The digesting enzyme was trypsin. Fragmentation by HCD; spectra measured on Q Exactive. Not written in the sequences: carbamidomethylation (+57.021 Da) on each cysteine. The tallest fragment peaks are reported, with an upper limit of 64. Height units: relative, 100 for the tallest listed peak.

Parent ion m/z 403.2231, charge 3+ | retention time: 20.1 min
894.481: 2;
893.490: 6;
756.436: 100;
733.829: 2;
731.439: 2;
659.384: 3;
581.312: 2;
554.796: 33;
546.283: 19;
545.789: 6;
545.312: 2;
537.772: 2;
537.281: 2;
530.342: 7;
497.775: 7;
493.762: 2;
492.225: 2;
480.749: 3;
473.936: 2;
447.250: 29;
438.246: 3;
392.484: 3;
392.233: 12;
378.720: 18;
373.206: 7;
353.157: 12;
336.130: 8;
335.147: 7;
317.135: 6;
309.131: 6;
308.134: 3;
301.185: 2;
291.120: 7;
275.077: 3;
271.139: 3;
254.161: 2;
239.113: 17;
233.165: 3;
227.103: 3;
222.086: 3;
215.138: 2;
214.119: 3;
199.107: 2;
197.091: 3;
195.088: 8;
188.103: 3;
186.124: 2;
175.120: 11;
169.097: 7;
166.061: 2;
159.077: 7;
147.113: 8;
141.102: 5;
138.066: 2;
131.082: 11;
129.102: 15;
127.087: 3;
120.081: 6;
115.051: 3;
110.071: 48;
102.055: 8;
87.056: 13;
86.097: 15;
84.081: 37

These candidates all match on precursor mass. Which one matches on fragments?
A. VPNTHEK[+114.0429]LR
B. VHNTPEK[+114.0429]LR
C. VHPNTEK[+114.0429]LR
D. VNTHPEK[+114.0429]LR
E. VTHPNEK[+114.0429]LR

Answer D: VNTHPEK[+114.0429]LR.

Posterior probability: 99%
What each peak is: immonium L/I at 86.097; immonium N at 87.056; immonium E at 102.055; immonium H at 110.071; y1 at 175.120; a2 at 186.124; b2-NH3 at 197.091; int PE-CO at 199.107; b2 at 214.119; int PE at 227.103; int TH at 239.113; int NTH-H2O at 335.147; int NTH at 353.157; y5(2+) at 378.720; y6-H2O(2+) at 438.246; y6(2+) at 447.250; y7(2+) at 497.775; y3 at 530.342; y8-H2O(2+) at 545.789; y8-NH3(2+) at 546.283; y8(2+) at 554.796; y4 at 659.384; y5 at 756.436; y6 at 893.490